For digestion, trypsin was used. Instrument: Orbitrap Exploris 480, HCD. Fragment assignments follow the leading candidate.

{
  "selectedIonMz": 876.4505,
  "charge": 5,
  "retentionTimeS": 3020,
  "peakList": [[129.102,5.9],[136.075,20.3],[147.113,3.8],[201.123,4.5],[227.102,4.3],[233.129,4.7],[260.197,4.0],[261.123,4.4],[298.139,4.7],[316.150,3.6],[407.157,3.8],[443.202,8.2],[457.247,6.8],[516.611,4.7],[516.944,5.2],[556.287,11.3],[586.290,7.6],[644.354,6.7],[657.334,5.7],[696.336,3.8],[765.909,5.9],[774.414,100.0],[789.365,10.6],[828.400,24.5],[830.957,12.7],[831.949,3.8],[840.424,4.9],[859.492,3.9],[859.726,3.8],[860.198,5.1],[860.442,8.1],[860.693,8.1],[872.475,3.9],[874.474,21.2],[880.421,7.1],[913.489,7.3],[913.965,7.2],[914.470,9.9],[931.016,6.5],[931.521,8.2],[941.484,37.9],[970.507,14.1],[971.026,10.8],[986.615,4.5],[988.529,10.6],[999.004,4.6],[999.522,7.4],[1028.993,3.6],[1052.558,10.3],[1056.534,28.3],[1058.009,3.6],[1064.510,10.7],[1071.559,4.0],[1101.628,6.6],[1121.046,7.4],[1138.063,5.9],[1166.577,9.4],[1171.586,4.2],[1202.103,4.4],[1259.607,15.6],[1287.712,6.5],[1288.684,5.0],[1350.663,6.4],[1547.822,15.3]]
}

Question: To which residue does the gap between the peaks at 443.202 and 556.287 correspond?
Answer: Measured gap 113.085 versus residue mass 113.084: a match to leucine or isoleucine (L/I).

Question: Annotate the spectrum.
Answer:
y1	147.113
y2	260.197
y10	1101.628
y11	1287.712
y11++	644.354
y13	1547.822
y13++	774.414
y13+++	516.611
y14++	830.957
y15++	874.474
y16++	931.016
y17++	988.529
y19++	1052.558
b4	443.202
b5	556.287
b6	657.334
b9	828.400
b10	941.484
b16++	840.424
b17++	913.965
b18++	970.507
b19++	999.004
b20++	1056.534
b21++	1138.063
b22++	1166.577
b23++	1202.103
b24++	1259.607
y1-H2O	129.102
y13-NH3++	765.909
b26-H2O++	1350.663
a10	913.489
internal LS	201.123
internal PE	227.102
internal PY-CO	233.129
internal PY	261.123
internal DLS-H2O	298.139
internal DLS	316.150
internal DYGA	407.157
immonium Y	136.075
y13+++ iso1	516.944
b17++ iso1	914.470
y16++ iso1	931.521

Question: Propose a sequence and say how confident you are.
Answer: AYAHITGGGLPENLERFLGDYGADLSIPYWDNTAAQKILK (confident)